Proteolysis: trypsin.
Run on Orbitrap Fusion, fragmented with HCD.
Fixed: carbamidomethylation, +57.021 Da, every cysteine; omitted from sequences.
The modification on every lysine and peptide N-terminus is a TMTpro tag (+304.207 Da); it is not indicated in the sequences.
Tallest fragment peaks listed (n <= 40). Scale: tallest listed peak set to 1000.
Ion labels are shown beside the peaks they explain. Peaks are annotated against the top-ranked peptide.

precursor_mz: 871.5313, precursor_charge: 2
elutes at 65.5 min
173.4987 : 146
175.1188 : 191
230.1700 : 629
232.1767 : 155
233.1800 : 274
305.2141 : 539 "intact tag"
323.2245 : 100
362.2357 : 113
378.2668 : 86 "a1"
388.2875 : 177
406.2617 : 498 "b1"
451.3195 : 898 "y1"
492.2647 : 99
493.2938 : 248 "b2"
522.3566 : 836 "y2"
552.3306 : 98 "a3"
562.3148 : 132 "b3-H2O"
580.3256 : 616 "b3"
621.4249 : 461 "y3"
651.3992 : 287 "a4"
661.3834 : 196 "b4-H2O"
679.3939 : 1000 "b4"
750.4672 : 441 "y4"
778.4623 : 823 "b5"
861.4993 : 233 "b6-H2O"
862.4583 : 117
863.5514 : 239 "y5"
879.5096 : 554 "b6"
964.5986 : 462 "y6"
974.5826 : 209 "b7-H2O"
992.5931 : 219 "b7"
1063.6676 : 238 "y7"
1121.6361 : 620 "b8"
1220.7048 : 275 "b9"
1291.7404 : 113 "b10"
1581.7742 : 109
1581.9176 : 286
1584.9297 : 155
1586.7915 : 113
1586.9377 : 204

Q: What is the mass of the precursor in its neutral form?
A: Neutral mass = 2 × (m/z − 1.00728) = 1741.048 Da.

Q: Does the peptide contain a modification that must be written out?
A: Modifications to report: none.

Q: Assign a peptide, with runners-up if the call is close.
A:
1) TSSVVTLEVAK: 0.99

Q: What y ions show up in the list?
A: y1, y2, y3, y4, y5, y6 and y7.

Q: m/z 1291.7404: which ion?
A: At m/z 1291.7404: b10, corresponding to the first 10 residues (TSSVVTLEVA), charge 1+.